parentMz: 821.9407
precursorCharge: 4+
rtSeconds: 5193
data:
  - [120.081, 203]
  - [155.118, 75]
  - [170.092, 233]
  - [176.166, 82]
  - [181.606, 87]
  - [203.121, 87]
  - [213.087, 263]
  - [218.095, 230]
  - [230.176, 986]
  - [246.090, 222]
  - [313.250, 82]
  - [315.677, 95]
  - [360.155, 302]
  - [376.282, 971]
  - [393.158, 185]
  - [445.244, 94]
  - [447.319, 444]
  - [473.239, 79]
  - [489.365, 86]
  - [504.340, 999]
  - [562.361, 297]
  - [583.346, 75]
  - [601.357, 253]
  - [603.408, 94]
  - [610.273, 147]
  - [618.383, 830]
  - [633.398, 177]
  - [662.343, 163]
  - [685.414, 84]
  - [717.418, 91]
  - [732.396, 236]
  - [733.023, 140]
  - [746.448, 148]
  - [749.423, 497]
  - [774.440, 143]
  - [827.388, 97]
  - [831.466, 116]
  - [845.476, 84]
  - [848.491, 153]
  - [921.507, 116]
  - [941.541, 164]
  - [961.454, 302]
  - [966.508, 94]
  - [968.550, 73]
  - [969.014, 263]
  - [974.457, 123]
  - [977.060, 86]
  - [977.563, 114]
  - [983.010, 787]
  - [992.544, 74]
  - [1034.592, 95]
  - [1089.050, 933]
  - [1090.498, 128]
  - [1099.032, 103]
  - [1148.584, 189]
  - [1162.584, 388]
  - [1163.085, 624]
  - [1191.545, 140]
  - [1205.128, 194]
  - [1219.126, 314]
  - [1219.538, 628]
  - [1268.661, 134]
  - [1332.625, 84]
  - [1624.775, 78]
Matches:
1. NMFIRPSDEELAGFK[+229.1629]PDFIVMNGAK[+229.1629], 99%
Modifications: a TMT 6/10/11-plex tag on K15 and a TMT 6/10/11-plex tag on K25
Formula: C143[13C]8H236N34[15N]2O41S2
Calculated mass: 3283.7139 Da
Precursor mass error: +6.0 ppm
Share of listed intensity explained: 72%
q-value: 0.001
Organism: Escherichia coli
Order not shown by the fragments: N1-M2, I4-R5, P6-D8, G13-K15, P16-D17
Peak labels: [(120.08, "F immonium"), (213.09, "internal PD"), (218.10, "a2"), (246.09, "b2"), (360.16, "internal PDF"), (376.28, "y1"), (393.16, "b3"), (447.32, "y2"), (473.24, "internal PDFI"), (504.34, "y3"), (601.36, "y4-NH3"), (610.27, "b10^2"), (618.38, "y4"), (633.40, "internal AGFK[+229.1629]"), (662.34, "b5"), (717.42, "internal FK[+229.1629]PD"), (732.40, "y5-NH3"), (749.42, "y5"), (831.47, "y6-NH3"), (848.49, "y6"), (941.54, "y13^2"), (961.45, "b8"), (968.55, "y14-NH3^2"), (977.06, "y14^2"), (977.56, "y14^2+i"), (983.01, "b15^2"), (1089.05, "b17^2"), (1090.50, "b9"), (1162.58, "b18^2"), (1163.09, "b18^2+i"), (1191.55, "a10"), (1219.13, "b19^2"), (1219.54, "b10"), (1268.66, "b20^2"), (1332.63, "b11")]

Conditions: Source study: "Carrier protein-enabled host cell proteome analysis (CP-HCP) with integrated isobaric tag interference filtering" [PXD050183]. Species of origin: Escherichia coli. Conditions of this sample: strain: DH5-alpha; material: cell lysate digest; medium: LB broth. Digestion enzyme: trypsin. The spectra come from Orbitrap Fusion, and fragmentation was by HCD.